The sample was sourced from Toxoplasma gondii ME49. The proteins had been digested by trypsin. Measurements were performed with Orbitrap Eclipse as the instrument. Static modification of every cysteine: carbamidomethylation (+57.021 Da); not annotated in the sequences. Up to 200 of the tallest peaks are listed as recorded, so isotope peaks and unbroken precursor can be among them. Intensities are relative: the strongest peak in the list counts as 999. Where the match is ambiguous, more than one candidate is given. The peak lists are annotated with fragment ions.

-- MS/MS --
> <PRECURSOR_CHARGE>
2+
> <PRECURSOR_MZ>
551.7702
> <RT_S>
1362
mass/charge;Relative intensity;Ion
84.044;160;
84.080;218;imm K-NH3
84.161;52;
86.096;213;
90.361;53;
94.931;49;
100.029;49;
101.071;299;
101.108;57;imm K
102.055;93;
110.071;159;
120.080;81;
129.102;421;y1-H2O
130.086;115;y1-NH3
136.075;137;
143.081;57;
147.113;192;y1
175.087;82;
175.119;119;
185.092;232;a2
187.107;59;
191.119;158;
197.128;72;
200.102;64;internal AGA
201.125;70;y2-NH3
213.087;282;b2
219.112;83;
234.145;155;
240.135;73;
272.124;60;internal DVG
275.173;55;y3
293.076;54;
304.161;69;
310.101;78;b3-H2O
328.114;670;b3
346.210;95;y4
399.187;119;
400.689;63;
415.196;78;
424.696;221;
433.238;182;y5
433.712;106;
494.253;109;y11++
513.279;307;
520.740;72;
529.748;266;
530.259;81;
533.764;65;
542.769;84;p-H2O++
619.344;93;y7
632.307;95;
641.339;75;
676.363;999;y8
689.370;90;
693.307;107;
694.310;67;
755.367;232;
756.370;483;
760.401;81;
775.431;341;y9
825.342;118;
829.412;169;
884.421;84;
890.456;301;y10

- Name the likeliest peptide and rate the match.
  DPDVGSVSAGAK
Estimated probability: 99%
Other possibilities: none close

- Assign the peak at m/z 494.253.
  m/z 494.253 corresponds to y11++, i.e. the last 11 residues (PDVGSVSAGAK), charge 2+.